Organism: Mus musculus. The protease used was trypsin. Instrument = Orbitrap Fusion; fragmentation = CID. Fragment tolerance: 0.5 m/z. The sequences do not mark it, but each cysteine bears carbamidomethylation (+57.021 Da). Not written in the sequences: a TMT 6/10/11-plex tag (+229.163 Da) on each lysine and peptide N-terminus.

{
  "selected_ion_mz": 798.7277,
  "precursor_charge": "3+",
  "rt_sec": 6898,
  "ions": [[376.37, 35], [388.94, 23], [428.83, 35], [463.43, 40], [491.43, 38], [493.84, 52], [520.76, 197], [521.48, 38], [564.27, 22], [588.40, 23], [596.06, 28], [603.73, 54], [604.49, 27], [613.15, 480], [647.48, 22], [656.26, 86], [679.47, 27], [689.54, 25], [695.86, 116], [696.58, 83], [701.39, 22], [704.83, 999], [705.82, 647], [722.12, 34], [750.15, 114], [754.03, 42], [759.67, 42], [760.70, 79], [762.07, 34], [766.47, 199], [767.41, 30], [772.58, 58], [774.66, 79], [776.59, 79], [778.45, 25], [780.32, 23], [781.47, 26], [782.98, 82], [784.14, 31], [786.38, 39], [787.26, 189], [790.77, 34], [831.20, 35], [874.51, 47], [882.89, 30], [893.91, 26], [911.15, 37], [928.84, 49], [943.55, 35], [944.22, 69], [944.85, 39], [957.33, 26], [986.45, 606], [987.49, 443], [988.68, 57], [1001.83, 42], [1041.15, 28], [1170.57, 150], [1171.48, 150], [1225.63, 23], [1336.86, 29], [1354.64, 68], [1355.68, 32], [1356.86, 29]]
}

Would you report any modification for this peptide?
Yes, modified as follows: phosphorylation on S14.

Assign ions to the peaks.
376.37 is y1, 520.76 is y7^2, 613.15 is y9^2, 656.26 is y10^2, 679.47 is y4, 695.86 is y11-H2O^2, 696.58 is y11-NH3^2, 704.83 is y11^2, 766.47 is precursor-H3PO4^3, 943.55 is y6, 986.45 is b8, 987.49 is b8+i, 1170.57 is b10, 1354.64 is b12, 1355.68 is b12+i

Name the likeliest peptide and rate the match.
- MGPSSSPIPSPSPS(+79.97)PTDSK (probable)
- MGPSSSPIPSPSPSPT(+79.97)DSK (outside chance)

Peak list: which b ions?
b8, b10 and b12.

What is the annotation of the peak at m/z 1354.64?
Assignment for m/z 1354.64: b12, i.e. the first 12 residues (MGPSSSPIPSPS), charge 1+.

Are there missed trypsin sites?
None.